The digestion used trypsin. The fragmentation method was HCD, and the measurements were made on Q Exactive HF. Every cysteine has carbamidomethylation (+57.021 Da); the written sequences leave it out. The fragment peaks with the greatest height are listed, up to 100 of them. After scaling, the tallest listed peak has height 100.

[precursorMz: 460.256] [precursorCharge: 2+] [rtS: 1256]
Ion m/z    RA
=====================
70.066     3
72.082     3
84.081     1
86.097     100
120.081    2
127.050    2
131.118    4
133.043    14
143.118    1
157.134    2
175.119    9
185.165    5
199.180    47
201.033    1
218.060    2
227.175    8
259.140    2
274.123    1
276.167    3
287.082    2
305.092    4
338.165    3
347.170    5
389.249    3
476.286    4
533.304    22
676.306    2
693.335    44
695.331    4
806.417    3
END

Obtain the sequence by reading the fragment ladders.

The neutral mass of the precursor (m/z 460.256, 2+) is 918.497 Da.

y series, read from the C-terminus, beginning at water plus a proton (19.018):
y1 175.119: +156.101 = R
y2 276.167: +101.048 = T
y3 389.249: +113.082 = L/I
y4 476.286: +87.037 = S
y5 533.304: +57.018 = G
y6 693.335: +160.031 = C(+57.02)
y7 806.417: +113.082 = L/I
Taking the last y ion from MH+ leaves 113.09 = L/I

The spectrum matches LLCGSLTR, whose calculated mass is 918.496 Da. The steps do not tell L from I, so the letters chosen there are not shown by the ladders.

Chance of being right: 99%
Fragment matches: 175.119 is y1, 276.167 is y2, 389.249 is y3, 476.286 is y4, 533.304 is y5, 693.335 is y6, 347.170 is y6(2+), 806.417 is y7, 227.175 is b2, 259.140 is y2-NH3, 676.306 is y6-NH3, 338.165 is y6-H2O(2+), 199.180 is a2, 218.060 is CG internal, 274.123 is LC internal, 287.082 is CGS-H2O internal, 305.092 is CGS internal, 86.097 is L/I immonium, 133.043 is C(cam) immonium